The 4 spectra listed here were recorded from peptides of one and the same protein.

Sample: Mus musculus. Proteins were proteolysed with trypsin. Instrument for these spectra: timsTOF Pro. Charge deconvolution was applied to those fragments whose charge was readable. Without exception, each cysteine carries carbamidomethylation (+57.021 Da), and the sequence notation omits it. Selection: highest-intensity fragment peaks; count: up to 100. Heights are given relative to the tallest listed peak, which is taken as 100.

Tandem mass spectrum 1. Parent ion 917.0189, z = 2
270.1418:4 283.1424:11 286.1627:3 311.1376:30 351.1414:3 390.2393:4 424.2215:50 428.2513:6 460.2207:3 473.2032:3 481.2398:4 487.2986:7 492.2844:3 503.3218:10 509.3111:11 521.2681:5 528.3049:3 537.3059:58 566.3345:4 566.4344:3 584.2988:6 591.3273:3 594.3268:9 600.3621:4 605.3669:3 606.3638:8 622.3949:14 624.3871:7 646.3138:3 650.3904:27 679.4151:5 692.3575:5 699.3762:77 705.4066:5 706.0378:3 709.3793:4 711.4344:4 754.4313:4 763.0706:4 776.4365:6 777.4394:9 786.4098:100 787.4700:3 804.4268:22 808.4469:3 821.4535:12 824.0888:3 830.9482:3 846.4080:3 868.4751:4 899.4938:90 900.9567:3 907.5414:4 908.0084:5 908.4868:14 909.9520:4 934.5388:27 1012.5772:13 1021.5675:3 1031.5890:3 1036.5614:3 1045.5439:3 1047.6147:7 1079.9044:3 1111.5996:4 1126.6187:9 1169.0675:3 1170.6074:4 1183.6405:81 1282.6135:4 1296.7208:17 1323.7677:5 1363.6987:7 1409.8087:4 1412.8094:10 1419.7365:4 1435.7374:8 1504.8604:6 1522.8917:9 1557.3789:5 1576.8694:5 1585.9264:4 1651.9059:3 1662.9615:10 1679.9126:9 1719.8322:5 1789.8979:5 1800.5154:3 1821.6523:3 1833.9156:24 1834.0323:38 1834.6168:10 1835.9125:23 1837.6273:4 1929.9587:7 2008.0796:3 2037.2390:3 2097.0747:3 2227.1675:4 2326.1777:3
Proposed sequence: FYLLLGNLLSPDNVVR
Probability: 99%
Annotation: 487.30 y4; 699.38 y6; 786.41 y7; 899.49 y8; 1012.58 y9; 1126.62 y10; 1183.64 y11; 1296.72 y12; 1409.81 y13; 705.41 y13++; 1522.89 y14; 311.14 b2; 424.22 b3; 537.31 b4; 650.39 b5; 821.45 b7; 934.54 b8; 1047.61 b9; 804.43 b7-NH3; 283.14 a2; 509.31 a4; 622.39 a5; 908.01 precursor-H2O++; 390.24 int(YLL); 428.25 int(NLLS); 503.32 int(YLLL)

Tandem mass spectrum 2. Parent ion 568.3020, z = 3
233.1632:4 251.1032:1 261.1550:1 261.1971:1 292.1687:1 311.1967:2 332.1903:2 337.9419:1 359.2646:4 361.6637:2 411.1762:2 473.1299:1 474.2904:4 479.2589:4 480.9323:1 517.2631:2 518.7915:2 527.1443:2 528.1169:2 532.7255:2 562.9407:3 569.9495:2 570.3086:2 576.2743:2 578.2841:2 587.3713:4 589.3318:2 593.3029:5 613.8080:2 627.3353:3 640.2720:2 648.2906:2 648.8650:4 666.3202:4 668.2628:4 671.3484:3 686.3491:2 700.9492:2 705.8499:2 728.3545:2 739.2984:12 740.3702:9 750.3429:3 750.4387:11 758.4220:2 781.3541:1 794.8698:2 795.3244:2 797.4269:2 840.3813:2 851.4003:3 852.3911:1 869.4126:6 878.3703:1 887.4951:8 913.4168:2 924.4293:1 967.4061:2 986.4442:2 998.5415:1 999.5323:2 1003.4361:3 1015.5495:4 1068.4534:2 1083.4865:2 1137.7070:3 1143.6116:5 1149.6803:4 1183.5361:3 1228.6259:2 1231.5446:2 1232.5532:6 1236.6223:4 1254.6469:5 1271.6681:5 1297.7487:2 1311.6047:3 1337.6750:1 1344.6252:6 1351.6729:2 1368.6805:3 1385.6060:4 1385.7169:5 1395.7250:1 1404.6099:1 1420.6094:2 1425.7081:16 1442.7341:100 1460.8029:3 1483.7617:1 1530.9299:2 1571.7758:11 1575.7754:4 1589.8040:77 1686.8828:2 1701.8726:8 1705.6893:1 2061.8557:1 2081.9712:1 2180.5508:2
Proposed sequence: IFGNQQQHYLDVIK
Probability: 99%
Annotation: 359.26 y3; 474.29 y4; 587.37 y5; 750.44 y6; 887.50 y7; 1015.55 y8; 1143.61 y9; 1271.67 y10; 1385.72 y11; 1442.73 y12; 1589.80 y13; 261.16 b2; 1344.63 b11; 1254.65 y10-NH3; 627.34 y10-H2O++; 1368.68 y11-NH3; 1571.78 y13-H2O; 233.16 a2

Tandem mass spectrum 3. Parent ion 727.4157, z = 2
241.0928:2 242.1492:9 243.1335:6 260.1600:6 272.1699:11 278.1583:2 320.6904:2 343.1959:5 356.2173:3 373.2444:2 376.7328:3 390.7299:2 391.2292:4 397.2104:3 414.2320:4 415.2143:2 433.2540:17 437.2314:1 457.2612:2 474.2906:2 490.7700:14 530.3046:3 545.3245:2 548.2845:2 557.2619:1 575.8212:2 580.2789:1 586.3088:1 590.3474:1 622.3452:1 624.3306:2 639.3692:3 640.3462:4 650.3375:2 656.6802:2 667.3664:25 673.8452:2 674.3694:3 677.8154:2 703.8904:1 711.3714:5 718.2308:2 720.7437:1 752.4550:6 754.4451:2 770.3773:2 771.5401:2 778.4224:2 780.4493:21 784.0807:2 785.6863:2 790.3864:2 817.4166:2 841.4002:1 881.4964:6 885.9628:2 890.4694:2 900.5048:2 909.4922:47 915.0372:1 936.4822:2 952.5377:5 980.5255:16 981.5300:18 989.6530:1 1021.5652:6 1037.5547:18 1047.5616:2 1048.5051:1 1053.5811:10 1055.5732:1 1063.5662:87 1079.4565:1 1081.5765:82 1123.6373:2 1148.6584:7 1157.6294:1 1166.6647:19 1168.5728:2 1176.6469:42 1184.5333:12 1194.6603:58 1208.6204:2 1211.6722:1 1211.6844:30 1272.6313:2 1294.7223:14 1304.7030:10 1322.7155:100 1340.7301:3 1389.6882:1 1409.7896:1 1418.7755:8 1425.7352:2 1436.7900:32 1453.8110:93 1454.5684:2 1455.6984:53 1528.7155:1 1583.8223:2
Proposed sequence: YLRPHLEATLQL
Probability: 99%
Annotation: 260.16 y2; 373.24 y3; 474.29 y4; 545.32 y5; 674.37 y6; 1021.57 y9; 433.25 b3; 530.30 b4; 667.37 b5; 780.45 b6; 390.73 b6++; 909.49 b7; 980.53 b8; 490.77 b8++; 1081.58 b9; 1194.66 b10; 1322.72 b11; 242.15 y2-H2O; 243.13 y2-NH3; 356.22 y3-NH3; 457.26 y4-NH3; 650.34 b5-NH3; 1063.57 b9-H2O; 1176.65 b10-H2O; 1304.70 b11-H2O; 639.37 a5; 752.46 a6; 881.50 a7; 952.54 a8; 1053.58 a9; 1166.66 a10; 1294.72 a11; 1453.81 precursor; 343.20 int(TLQ); 414.23 int(ATLQ); 415.21 int(LEAT); 548.28 int(PHLEA); 981.53 b8 13C

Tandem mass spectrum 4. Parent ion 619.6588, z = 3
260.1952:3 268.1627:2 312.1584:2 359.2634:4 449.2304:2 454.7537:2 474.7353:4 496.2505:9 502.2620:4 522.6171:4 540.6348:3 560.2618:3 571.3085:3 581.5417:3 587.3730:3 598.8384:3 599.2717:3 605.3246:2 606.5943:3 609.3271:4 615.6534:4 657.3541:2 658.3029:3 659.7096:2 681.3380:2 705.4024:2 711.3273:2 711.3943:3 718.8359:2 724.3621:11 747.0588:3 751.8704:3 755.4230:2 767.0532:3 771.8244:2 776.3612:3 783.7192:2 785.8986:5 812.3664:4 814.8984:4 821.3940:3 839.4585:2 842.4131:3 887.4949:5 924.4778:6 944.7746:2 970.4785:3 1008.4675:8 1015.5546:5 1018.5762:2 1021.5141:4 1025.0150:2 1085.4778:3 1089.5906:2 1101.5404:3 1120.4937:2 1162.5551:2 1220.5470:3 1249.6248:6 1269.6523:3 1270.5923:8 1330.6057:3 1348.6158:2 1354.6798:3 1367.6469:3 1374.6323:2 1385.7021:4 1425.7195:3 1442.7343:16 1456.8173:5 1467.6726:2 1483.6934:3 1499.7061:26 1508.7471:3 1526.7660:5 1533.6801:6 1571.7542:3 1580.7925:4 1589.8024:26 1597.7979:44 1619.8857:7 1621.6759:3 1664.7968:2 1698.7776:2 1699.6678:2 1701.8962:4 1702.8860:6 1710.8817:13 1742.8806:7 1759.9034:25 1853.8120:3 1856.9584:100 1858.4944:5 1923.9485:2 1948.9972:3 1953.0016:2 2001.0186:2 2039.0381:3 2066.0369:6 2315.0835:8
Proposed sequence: PGIFGNQQQHYLDVIK
Probability: 99%
Annotation: 260.20 y2; 359.26 y3; 587.37 y5; 887.49 y7; 1015.55 y8; 1385.70 y11; 1442.73 y12; 1589.80 y13; 1702.89 y14; 1759.90 y15; 268.16 b3; 842.41 b8; 970.48 b9; 1270.59 b11; 1425.72 y12-NH3; 1742.88 y15-NH3; 1856.96 precursor

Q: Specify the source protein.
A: Importin-5 (Ipo5, Q8BKC5).

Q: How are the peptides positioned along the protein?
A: FYLLLGNLLSPDNVVR (11-26), PGIFGNQQQHYLDVIK (159-174), IFGNQQQHYLDVIK (161-174), YLRPHLEATLQL (250-261).

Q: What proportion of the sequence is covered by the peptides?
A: 44 of 1097 amino acid residues (4%).